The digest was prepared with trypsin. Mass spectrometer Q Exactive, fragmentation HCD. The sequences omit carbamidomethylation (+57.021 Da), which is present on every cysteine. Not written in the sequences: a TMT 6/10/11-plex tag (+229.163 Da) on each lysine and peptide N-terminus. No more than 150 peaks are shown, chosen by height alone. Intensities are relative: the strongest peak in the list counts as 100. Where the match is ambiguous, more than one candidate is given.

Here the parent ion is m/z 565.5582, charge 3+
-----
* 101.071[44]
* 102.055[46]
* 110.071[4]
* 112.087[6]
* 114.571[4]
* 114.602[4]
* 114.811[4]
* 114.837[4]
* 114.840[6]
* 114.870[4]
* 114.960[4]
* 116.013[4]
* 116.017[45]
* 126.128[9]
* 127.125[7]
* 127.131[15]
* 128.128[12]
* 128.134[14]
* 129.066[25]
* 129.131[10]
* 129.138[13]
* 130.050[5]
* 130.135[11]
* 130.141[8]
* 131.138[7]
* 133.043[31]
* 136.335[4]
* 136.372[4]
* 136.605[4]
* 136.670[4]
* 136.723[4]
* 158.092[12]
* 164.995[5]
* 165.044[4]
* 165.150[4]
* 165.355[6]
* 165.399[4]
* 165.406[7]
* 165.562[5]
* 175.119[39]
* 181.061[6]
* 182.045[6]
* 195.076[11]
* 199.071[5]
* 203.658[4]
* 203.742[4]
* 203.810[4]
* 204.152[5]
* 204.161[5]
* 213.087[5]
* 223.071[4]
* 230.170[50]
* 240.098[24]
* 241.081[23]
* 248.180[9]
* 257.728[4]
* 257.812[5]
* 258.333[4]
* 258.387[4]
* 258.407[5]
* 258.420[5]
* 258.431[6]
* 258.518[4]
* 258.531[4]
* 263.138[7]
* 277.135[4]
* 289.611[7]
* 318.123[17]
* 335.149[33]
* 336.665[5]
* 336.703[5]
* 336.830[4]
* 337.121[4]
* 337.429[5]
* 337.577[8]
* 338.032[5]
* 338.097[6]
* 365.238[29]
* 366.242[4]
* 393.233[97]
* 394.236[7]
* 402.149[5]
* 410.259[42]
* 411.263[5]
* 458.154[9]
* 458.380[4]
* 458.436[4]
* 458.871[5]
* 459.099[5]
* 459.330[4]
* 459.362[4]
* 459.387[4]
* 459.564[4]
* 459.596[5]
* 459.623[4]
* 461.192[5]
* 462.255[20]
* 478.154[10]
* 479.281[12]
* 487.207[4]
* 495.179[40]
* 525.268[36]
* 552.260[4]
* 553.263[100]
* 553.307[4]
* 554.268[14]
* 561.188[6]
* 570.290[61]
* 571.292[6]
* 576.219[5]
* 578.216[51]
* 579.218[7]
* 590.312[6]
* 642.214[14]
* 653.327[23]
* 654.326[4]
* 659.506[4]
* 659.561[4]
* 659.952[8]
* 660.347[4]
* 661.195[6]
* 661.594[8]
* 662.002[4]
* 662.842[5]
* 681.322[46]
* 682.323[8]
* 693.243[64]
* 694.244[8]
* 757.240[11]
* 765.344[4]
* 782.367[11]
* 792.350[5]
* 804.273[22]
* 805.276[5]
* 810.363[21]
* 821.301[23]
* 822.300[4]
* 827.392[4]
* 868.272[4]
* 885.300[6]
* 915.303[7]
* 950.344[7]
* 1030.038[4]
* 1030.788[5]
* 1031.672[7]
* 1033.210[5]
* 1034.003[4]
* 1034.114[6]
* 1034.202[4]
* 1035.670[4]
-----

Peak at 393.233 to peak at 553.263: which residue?
It works out to 160.030, which fits cysteine (C) with carbamidomethylation (residue mass 160.031).

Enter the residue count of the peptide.
10 amino acid residues.

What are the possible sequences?
YCQEQDM[Oxidation]CCR (secure)

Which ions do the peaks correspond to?
101.071: imm(Q), 102.055: imm(E), 112.087: imm(R-NH3), 126.128: tag reporter, 127.125: tag reporter, 127.131: tag reporter, 128.128: tag reporter, 128.134: tag reporter, 129.131: tag reporter, 129.138: tag reporter, 130.135: tag reporter, 130.141: tag reporter, 131.138: tag reporter, 133.043: imm(C(cam)), 158.092: y1-NH3, 175.119: y1, 230.170: cleaved tag, 318.123: y2-NH3, 335.149: y2, 365.238: a1, 366.242: a1 13C, 393.233: b1, 394.236: b1 13C, 478.154: y3-NH3, 495.179: y3, 525.268: a2, 553.263: b2, 554.268: b2 13C, 578.216: y4-CH4SO, 579.218: y4-CH4SO 13C, 642.214: y4, 653.327: a3, 654.326: a3 13C, 681.322: b3, 682.323: b3 13C, 693.243: y5-CH4SO, 694.244: y5-CH4SO 13C, 757.240: y5, 782.367: a4, 792.350: b4-H2O, 810.363: b4, 821.301: y6-CH4SO, 822.300: y6-CH4SO 13C, 868.272: y6-NH3, 885.300: y6, 950.344: y7-CH4SO

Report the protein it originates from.
Tubulointerstitial nephritis antigen-like (Tinagl1, Q99JR5), residues 46 to 55.